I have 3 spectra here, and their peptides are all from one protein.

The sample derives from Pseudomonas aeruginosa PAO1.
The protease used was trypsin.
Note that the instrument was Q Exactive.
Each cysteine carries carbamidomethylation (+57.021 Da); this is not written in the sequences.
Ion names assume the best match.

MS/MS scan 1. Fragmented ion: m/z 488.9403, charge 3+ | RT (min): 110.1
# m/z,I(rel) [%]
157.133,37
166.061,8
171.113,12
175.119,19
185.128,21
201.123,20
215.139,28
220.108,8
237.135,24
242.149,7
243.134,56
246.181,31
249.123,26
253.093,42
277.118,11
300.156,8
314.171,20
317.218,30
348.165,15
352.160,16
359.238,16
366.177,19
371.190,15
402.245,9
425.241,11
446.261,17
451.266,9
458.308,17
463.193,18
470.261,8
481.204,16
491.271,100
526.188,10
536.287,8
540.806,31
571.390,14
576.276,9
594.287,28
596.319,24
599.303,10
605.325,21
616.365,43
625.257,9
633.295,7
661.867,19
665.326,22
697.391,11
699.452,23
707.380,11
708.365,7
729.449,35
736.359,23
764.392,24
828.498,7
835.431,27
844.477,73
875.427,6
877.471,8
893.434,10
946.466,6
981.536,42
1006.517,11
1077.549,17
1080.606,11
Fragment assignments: 246.181 = y2 +VK | 317.218 = y3 +A | 446.261 = y4 +E | 616.365 = y6 +GL | 729.449 = y7 +I | 844.477 = y8 +D | 981.536 = y9 +H | 491.271 = y9(2+) | 1080.606 = y10 +V | 540.806 = y10(2+) | 605.325 = y11(2+) +E | 661.867 = y12(2+) +I | 697.391 = y13(2+) +A | 736.359 = b7 | 596.319 = y11-H2O(2+) | 708.365 = a7 | 300.156 = internal-GLE | 314.171 = internal-AIE | 348.165 = internal-EVH-H2O | 352.160 = internal-VHD | 366.177 = internal-EVH | 371.190 = internal-GLEA | 481.204 = internal-EVHD
Possible sequences: {"AAIEVHDIGLEAVK": "99%"}

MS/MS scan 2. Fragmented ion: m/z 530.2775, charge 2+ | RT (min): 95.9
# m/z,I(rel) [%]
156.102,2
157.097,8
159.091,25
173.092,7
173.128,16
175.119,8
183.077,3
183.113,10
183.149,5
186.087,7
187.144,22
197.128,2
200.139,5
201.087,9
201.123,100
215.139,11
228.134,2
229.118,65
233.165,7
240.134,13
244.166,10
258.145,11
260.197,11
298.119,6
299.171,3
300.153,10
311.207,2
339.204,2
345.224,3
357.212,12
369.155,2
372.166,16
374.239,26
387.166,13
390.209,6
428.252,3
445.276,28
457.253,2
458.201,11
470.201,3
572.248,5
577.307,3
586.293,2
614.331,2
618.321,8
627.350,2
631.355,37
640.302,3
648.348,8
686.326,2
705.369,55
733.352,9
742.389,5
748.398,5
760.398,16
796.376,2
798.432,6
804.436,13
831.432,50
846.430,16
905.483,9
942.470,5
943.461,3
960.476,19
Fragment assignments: 260.197 = y2 +LK | 374.239 = y3 +N | 445.276 = y4 +A | 631.355 = y5 +W | 760.398 = y6 +E | 831.432 = y7 +A | 960.476 = y8 +E | 229.118 = b2 +VE | 300.153 = b3 +A | 357.212 = y3-NH3 | 428.252 = y4-NH3 | 614.331 = y5-NH3 | 742.389 = y6-H2O | 942.470 = y8-H2O | 201.123 = a2 | 173.092 = internal-EA-CO | 183.077 = internal-EA-H2O | 186.087 = internal-AN | 200.139 = internal-NL-CO | 201.087 = internal-EA | 228.134 = internal-NL | 299.171 = internal-ANL | 369.155 = internal-AEW-H2O | 372.166 = internal-WAN | 387.166 = internal-AEW | 458.201 = internal-AEWA | 159.091 = imm W
Possible sequences: {"VEAEWANLK": "99%"}

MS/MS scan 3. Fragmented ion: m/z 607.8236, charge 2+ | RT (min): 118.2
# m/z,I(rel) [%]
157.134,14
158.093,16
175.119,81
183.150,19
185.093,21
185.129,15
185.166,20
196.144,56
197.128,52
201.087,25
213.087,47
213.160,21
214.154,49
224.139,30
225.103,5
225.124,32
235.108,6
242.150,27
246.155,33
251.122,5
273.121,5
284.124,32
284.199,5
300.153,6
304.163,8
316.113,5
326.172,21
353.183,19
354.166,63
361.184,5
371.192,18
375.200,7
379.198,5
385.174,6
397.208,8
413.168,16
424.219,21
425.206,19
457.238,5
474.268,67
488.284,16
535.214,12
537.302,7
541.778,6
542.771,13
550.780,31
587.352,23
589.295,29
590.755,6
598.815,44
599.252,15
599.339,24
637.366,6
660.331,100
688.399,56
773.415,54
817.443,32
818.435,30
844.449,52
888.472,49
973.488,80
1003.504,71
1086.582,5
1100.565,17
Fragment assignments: 175.119 = y1 +R | 361.184 = y3 +AD | 474.268 = y4 +L | 589.295 = y5 +D | 660.331 = y6 +A | 773.415 = y7 +I | 844.449 = y8 +A | 973.488 = y9 +E | 1086.582 = y10 +L | 242.150 = b2 +QL | 371.192 = b3 +E | 158.093 = y1-NH3 | 273.121 = y2-NH3 | 457.238 = y4-NH3 | 224.139 = b2-H2O | 225.124 = b2-NH3 | 353.183 = b3-H2O | 354.166 = b3-NH3 | 424.219 = b4-H2O | 425.206 = b4-NH3 | 537.302 = b5-H2O | 214.154 = a2 | 598.815 = parent-H2O(2+) | 157.134 = internal-AI-CO | 185.129 = internal-AI | 201.087 = internal-EA | 300.153 = internal-IAD
Possible sequences: {"QLEAIADLADR": "99%"}

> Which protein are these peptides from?
Sulfite reductase (cysI, Q9I2Q7).

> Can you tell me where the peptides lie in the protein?
AAIEVHDIGLEAVK (178-191), VEAEWANLK (267-275), QLEAIADLADR (355-365).

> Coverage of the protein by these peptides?
The peptides include 34 of the 552 residues of the protein (6%).